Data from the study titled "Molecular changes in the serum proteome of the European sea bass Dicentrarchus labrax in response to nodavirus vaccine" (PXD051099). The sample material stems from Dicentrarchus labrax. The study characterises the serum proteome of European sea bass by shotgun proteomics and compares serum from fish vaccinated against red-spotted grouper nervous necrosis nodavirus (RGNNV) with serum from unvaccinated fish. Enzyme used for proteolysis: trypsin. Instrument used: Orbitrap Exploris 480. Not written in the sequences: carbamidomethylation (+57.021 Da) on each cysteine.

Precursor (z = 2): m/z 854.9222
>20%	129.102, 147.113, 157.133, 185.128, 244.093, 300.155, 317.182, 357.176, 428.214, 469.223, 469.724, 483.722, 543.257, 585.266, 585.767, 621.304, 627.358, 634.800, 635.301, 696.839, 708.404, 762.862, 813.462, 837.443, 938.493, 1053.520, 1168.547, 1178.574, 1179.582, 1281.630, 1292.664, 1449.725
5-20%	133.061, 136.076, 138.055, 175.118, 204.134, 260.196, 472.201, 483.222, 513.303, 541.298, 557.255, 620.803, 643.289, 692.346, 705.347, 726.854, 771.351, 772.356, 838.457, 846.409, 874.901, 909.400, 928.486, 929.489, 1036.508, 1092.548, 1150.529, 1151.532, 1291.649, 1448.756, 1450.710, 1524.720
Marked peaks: 147.113 [y1+ +K], 260.196 [y2+ +L], 708.404 [y5+ +YRE], 837.443 [y6+ +E], 938.493 [y7+ +T], 1053.520 [y8+ +D], 1168.547 [y9+ +D], 1281.630 [y10+ +L], 705.347 [y11++ +Q], 1524.720 [y12+ +D], 762.862 [y12++], 185.128 [b2+ +AL], 300.155 [b3+ +D], 428.214 [b4+ +Q], 541.298 [b5+ +L], 771.351 [b7+ +DD], 129.102 [y1-H2O+], 1150.529 [y9-H2O+], 696.839 [y11-NH3++], 157.133 [a2+], 513.303 [a5+], 846.409 [parent-NH3++], 244.093 [internal DQ], 357.176 [internal LDQ], 472.201 [internal DQLD], 136.076 [imm Y], 772.356 [b7+ M+1], 1151.532 [y9-H2O+ M+1]
Top hit: ALDQLDDTEYRELK
Estimated confidence: very high, 99%
Monoisotopic mass: 1707.8315 Da; Matched intensity: 54%; Backbone bonds with an ion: 10 of 13; Protein: Apolipoprotein A-I (LOC127362115, A0A8P4GDQ8); Location: 50-63; Organism: Dicentrarchus labrax; Observed mass: 1707.830 Da; Residues whose order the peaks leave open: A1-L2, Y10-E12
Another precursor seems to contribute: GREYHQGHFGVISYDSVPQINR, charge 3, m/z 853.75; its peaks: 175.118 [y1+], 627.358 [y5+], 643.289 [b5+], 813.462 [y7+], 928.486 [y8+], 1178.574 [y10+]